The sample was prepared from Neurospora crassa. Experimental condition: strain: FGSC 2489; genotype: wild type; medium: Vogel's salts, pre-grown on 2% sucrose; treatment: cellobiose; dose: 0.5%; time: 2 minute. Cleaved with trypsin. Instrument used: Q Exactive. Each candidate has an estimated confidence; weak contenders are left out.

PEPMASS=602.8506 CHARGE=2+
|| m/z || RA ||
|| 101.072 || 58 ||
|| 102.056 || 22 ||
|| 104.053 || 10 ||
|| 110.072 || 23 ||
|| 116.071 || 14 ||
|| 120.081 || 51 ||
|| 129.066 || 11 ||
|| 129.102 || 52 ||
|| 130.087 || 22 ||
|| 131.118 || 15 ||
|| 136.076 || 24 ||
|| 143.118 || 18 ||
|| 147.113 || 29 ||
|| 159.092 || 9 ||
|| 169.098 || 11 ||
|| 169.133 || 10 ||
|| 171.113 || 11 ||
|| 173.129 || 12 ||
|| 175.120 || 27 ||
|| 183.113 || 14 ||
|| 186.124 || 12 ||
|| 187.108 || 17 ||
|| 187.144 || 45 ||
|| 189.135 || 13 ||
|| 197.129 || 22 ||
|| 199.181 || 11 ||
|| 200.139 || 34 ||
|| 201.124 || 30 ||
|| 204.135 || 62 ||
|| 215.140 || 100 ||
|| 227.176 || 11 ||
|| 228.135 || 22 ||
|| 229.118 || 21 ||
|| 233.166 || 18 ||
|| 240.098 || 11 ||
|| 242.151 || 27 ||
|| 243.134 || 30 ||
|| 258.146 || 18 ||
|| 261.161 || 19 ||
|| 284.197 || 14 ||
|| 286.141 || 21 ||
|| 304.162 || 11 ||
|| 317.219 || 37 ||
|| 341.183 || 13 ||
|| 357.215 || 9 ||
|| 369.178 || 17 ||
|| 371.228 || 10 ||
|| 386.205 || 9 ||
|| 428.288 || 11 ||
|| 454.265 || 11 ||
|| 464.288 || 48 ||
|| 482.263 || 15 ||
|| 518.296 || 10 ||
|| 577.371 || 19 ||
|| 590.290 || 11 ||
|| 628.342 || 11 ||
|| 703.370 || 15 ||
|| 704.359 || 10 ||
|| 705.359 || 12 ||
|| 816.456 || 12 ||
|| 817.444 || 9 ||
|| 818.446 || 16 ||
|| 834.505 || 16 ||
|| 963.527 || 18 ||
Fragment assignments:
  147.113 y1 +K
  204.135 y2 +G
  317.219 y3 +I
  464.288 y4 +F
  577.371 y5 +I
  834.505 y8 +SGL
  243.134 b2 +LE
  129.102 y1-H2O
  130.087 y1-NH3
  186.124 y2-H2O
  187.108 y2-NH3
  215.140 a2
  258.146 internal SGL
  284.197 internal GLI
  371.228 internal SGLI
  386.205 internal QSGL
  101.072 imm. Q
  102.056 imm. E
  120.081 imm. F
Interpretation: LEQSGLIFIGK (confidence 0.99)
Theoretical neutral mass: 1203.6863 Da
Share of listed intensity explained: 46%
Backbone bonds with an ion: 7 of 10
Order taken from the database: L1-E2, S4-L6